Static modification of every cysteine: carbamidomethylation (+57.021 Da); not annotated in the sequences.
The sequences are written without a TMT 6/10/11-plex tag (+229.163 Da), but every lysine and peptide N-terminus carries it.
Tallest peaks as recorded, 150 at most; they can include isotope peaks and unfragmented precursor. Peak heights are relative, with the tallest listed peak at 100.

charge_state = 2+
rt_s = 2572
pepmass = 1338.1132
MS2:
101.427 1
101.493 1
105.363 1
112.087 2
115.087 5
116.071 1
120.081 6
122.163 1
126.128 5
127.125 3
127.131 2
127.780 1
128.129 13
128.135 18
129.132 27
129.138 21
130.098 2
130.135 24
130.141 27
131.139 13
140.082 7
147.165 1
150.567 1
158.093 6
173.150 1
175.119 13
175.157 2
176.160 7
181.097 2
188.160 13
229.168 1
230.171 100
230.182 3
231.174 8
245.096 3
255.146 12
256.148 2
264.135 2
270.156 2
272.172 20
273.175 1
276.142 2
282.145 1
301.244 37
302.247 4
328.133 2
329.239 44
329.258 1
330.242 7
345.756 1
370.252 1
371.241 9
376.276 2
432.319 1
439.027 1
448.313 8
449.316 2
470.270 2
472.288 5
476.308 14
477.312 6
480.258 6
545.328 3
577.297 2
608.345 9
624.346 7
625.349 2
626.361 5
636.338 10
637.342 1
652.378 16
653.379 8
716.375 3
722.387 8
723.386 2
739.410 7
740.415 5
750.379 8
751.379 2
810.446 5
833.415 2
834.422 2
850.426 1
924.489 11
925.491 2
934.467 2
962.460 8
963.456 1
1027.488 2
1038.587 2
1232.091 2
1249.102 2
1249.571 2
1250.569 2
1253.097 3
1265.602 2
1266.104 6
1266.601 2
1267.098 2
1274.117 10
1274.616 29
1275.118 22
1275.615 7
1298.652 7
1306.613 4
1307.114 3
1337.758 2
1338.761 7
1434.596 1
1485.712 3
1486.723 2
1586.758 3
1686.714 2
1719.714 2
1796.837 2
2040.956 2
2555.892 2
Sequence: VFCNM[Oxidation]ETGETCINASPM[Oxidation]TVPR - fairly confident, 90%
Mods: oxidation on M5 and oxidation on M17 | Formula: C107[13C]4H180N29[15N]O38S4 | Mass error: +2.1 ppm | Matched intensity: 72% | Bond coverage: 9 of 20 | Neutral mass: 2674.212 Da | Order not fixed by the main ion series: M5-S15, P16-M17
Labelled peaks:
| m/z | ion |
|---|---|
| 112.09 | immonium R-NH3 |
| 120.08 | immonium F |
| 126.13 | reporter |
| 127.13 | reporter |
| 127.13 | reporter |
| 128.13 | reporter |
| 128.14 | reporter |
| 129.13 | reporter |
| 129.14 | reporter |
| 130.14 | reporter |
| 130.14 | reporter |
| 131.14 | reporter |
| 158.09 | y1-NH3 |
| 175.12 | y1 |
| 230.17 | whole tag |
| 231.17 | whole tag+i |
| 255.15 | y2-NH3 |
| 256.15 | y2-NH3+i |
| 272.17 | y2 |
| 273.18 | y2+i |
| 301.24 | a1 |
| 302.25 | a1+i |
| 329.24 | b1 |
| 330.24 | b1+i |
| 371.24 | y3 |
| 448.31 | a2 |
| 449.32 | a2+i |
| 472.29 | y4 |
| 476.31 | b2 |
| 477.31 | b2+i |
| 608.35 | a3 |
| 636.34 | b3 |
| 637.34 | b3+i |
| 652.38 | y6-CH4SO |
| 653.38 | y6-CH4SO+i |
| 716.38 | y6 |
| 722.39 | a4 |
| 723.39 | a4+i |
| 739.41 | y7-CH4SO |
| 740.42 | y7-CH4SO+i |
| 750.38 | b4 |
| 751.38 | b4+i |
| 810.45 | y8-CH4SO |
| 833.42 | b5-CH4SO |
| 834.42 | b5-CH4SO+i |
| 924.49 | y9-CH4SO |
| 925.49 | y9-CH4SO+i |
| 962.46 | b6-CH4SO |
| 963.46 | b6-CH4SO+i |
| 1249.57 | b9-CH4SO |
| 1250.57 | b9-CH4SO+i |
| 1298.65 | y12-CH4SO |

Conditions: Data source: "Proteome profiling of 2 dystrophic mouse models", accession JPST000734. The specimen is from Mus musculus. Recorded for this sample: strain: C57BL/6 background; material: tibialis anterior muscle; health: mixed: healthy and Duchenne muscular dystrophy models; time: 16 weeks of age; multiplexed genotypes: wild type, mdx, mdx52 (3 mice each); fraction: IEF fraction 52. Digestion: trypsin. Instrument: Q Exactive (fragmentation by HCD).